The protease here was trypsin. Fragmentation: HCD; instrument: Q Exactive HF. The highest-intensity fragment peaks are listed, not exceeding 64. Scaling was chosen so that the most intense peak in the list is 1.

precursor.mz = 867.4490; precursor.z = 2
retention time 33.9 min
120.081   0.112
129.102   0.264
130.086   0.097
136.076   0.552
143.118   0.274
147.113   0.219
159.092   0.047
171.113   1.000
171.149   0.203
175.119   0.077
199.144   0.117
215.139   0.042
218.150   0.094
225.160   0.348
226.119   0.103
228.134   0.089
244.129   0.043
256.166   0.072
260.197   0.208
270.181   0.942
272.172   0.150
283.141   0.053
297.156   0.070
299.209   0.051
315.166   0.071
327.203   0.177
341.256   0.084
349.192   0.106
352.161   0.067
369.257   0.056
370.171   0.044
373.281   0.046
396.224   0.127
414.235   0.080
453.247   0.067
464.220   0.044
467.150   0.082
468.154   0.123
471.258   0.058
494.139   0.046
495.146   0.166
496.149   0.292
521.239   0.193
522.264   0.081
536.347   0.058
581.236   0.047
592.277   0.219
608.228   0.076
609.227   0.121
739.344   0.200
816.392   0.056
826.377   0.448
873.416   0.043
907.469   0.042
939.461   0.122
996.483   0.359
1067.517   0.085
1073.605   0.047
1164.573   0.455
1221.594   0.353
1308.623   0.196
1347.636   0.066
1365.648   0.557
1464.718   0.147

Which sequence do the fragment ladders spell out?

A neutral mass of 1732.883 Da follows from the precursor at m/z 867.4490 with charge 2+.

y series, read from the C-terminus, starting from water plus a proton (19.018):
y1 147.113: +128.095 = K
y2 218.150: +71.037 = A
y3 349.192: +131.042 = M
y4 464.220: +115.028 = D
y5 521.239: +57.019 = G
y6 592.277: +71.038 = A
y7 739.344: +147.067 = F
y8 826.377: +87.033 = S
y9 939.461: +113.084 = L/I
y10 996.483: +57.022 = G
y11 1067.517: +71.034 = A
y12 1164.573: +97.056 = P
y13 1221.594: +57.021 = G
y14 1308.623: +87.029 = S
y15 1365.648: +57.025 = G
y16 1464.718: +99.070 = V
Between the last y ion and the whole peptide (MH+): 269.17 = a gap consistent with L/I + R

b ladder, starting at 1.007 for a proton, read from the N-terminus:
b2 171.113: +170.106 = a gap consistent with A + V, or G + L/I
b3 270.181: +99.068 = V

Reading, N- to C-terminus: [170.106 Da]VVGSGPAGLSFAGDMAK (unresolved stretches are given as masses). Each L may be isoleucine.

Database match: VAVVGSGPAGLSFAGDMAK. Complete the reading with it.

170.106 Da is VA, whose residues add up to 170.106.
Peptide mass: 1732.882 Da (calculated).

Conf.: 99%
Interpreted peaks: 147.11 (y1); 218.15 (y2); 349.19 (y3); 464.22 (y4); 521.24 (y5); 592.28 (y6); 739.34 (y7); 826.38 (y8); 939.46 (y9); 996.48 (y10); 1067.52 (y11); 1164.57 (y12); 1221.59 (y13); 1308.62 (y14); 1365.65 (y15); 1464.72 (y16); 171.11 (b2); 270.18 (b3); 129.10 (y1-H2O); 130.09 (y1-NH3); 1347.64 (y15-H2O); 143.12 (a2); 171.15 (int. VV-CO); 199.14 (int. VV); 226.12 (int. GPA); 244.13 (int. VGS); 256.17 (int. VVG); 283.14 (int. GPAG); 327.20 (int. AVVG); 120.08 (Imm-F)